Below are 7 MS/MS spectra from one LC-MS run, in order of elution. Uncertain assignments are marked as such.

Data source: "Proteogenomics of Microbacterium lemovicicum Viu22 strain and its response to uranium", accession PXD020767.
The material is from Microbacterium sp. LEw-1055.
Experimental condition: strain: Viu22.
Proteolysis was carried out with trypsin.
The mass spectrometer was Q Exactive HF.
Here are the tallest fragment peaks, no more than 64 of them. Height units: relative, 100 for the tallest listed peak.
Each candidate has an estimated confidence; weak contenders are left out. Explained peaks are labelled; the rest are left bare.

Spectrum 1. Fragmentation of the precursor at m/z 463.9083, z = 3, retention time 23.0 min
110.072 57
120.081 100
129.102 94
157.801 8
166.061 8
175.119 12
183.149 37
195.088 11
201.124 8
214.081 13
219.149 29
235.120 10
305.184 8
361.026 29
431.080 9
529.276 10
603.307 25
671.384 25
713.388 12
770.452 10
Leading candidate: no peptide assigned
Measured neutral mass: 1388.703 Da

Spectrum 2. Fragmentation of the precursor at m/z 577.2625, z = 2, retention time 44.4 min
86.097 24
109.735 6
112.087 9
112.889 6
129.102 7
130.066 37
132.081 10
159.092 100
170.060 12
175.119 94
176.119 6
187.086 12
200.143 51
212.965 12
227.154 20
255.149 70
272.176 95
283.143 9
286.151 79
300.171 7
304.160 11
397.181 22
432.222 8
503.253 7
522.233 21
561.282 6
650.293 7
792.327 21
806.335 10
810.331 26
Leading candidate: none found
Measured neutral mass: 1152.510 Da

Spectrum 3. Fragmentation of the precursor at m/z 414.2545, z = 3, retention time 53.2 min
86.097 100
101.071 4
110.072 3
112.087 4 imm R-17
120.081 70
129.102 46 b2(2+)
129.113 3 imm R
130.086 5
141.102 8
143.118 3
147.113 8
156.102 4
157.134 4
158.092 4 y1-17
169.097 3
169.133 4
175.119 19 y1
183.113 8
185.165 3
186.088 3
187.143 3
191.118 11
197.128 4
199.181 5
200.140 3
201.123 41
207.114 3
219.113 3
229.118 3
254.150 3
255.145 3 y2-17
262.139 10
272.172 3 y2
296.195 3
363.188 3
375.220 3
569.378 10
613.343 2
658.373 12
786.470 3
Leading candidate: KKVVGTEARPR - long shot; DIILKPVVSEK - long shot
Another sequence also explains some of the peaks.
Measured neutral mass: 1239.742 Da

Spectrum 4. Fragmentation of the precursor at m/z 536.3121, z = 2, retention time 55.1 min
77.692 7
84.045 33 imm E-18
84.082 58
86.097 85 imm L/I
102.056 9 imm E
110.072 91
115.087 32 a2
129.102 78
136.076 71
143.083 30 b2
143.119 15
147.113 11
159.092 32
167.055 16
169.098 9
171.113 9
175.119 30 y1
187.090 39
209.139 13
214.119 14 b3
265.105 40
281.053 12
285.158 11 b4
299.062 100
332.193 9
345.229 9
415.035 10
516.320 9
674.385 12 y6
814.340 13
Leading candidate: AAAALTEIGVR - toss-up; AAAATARARGR - long shot
Another sequence also explains some of the peaks.
Measured neutral mass: 1070.610 Da

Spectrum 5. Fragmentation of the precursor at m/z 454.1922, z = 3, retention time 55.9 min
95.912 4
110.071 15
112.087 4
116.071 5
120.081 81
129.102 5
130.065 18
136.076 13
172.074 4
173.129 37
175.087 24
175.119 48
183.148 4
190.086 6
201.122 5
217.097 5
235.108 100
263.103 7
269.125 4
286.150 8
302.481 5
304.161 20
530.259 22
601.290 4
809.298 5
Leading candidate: no confident match
Measured neutral mass: 1359.555 Da

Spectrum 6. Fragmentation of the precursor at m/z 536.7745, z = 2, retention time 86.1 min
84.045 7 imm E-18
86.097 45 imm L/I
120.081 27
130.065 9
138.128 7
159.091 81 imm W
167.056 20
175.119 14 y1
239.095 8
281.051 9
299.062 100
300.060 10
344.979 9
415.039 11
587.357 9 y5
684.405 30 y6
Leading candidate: DSWPEILGR - likely
Measured neutral mass: 1071.534 Da

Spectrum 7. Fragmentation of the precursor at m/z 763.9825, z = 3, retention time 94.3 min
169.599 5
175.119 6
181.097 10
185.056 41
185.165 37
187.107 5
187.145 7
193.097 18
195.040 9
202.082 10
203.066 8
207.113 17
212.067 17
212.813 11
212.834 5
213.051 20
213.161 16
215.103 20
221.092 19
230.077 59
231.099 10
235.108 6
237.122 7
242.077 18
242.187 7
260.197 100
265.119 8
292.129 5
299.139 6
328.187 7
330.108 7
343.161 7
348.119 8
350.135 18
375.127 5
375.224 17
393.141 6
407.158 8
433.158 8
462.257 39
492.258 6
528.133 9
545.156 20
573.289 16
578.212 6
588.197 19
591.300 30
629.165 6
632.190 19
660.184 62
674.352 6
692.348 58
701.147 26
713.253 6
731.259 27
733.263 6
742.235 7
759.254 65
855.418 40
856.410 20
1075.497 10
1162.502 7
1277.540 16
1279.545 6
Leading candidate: unknown
Measured neutral mass: 2288.926 Da